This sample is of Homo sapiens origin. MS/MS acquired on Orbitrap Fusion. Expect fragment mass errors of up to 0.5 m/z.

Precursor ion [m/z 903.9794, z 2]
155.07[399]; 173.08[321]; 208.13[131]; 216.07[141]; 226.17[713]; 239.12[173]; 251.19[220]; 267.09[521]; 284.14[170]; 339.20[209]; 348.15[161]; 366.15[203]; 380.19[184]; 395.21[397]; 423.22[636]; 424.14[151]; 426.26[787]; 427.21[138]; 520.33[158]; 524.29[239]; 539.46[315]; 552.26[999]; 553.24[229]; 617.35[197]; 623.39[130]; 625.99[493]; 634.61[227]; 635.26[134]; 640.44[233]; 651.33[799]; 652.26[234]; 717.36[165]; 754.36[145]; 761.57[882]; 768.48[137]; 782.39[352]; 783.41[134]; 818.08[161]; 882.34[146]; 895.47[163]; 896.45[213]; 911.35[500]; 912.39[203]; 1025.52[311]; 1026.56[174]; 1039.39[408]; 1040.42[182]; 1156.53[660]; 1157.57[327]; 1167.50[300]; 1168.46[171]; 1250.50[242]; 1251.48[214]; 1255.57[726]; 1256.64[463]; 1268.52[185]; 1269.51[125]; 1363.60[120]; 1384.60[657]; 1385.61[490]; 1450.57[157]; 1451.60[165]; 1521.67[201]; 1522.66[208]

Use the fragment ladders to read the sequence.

The neutral mass of the precursor (m/z 903.9794, 2+) is 1805.944 Da.

Here is the y series, read from the C-terminus and starting from water plus a proton (19.018):
y ion 155.07: +136.05 = a gap of unknown composition
y ion 226.17: +71.10 = A
y ion 339.20: +113.03 = L/I
y ion 426.26: +87.06 = S
y ion 539.46: +113.20 = L/I
y ion 640.44: +100.98 = T
y ion 768.48: +128.04 = K/Q
y ion 896.45: +127.97 = K/Q
y ion 1025.52: +129.07 = E
y ion 1156.53: +131.01 = M
y ion 1255.57: +99.04 = V
y ion 1384.60: +129.03 = E
y ion 1521.67: +137.07 = H
From: last y ion; to: whole peptide (MH+); difference: 285.28 = a gap (could be E + R, or V + W, in either order)

For the b series, read from the N-terminus and start from a proton (1.007):
b2 173.08: +172.07 = a gap (could be A + T, or D + G, in either order)
b4 423.22: +250.14 = a gap (could be H + L/I, or S + Y, in either order)
b5 552.26: +129.04 = E
b6 651.33: +99.07 = V
b7 782.39: +131.06 = M
b8 911.35: +128.96 = E
b9 1039.39: +128.04 = K/Q
b10 1167.50: +128.11 = K/Q
b11 1268.52: +101.02 = T

Given the precursor mass, the b ion at 173.08 and the y ion at 1521.67 break bonds that are 113.21 apart: L/I

From these steps alone: {172.07}LHEVME(K/Q)(K/Q)TLSLA{136.05}. L is written for L/I.

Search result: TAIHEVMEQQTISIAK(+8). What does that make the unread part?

The gap of 172.07 is TA, calculated 172.085.
The gap of 136.05 is K(+8), calculated 136.109.
The peptide's calculated mass is 1805.944 Da.

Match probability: 99%
Matched peaks:
| m/z | ion |
|---|---|
| 155.07 | y1 |
| 173.08 | b2 |
| 208.13 | y2-H2O |
| 226.17 | y2 |
| 339.20 | y3 |
| 395.21 | a4 |
| 423.22 | b4 |
| 424.14 | b4 isotope |
| 426.26 | y4 |
| 427.21 | y4 isotope |
| 520.33 | b9++ |
| 524.29 | a5 |
| 539.46 | y5 |
| 552.26 | b5 |
| 553.24 | b5 isotope |
| 623.39 | y6-NH3 or a6 |
| 640.44 | y6 |
| 651.33 | b6 |
| 652.26 | b6 isotope |
| 754.36 | a7 |
| 761.57 | y13++ |
| 768.48 | y7 |
| 782.39 | b7 |
| 783.41 | b7 isotope |
| 818.08 | y14++ or b15-H2O++ |
| 896.45 | y8 |
| 911.35 | b8 |
| 912.39 | b8 isotope |
| 1025.52 | y9 |
| 1026.56 | y9 isotope |
| 1039.39 | b9 |
| 1040.42 | b9 isotope |
| 1156.53 | y10 |
| 1157.57 | y10 isotope |
| 1167.50 | b10 |
| 1168.46 | b10 isotope |
| 1250.50 | b11-H2O |
| 1251.48 | b11-H2O isotope |
| 1255.57 | y11 |
| 1256.64 | y11 isotope |
| 1268.52 | b11 |
| 1269.51 | b11 isotope |
| 1363.60 | b12-H2O |
| 1384.60 | y12 |
| 1385.61 | y12 isotope |
| 1450.57 | b13-H2O |
| 1451.60 | b13-NH3 |
| 1521.67 | y13 |
| 1522.66 | y13 isotope |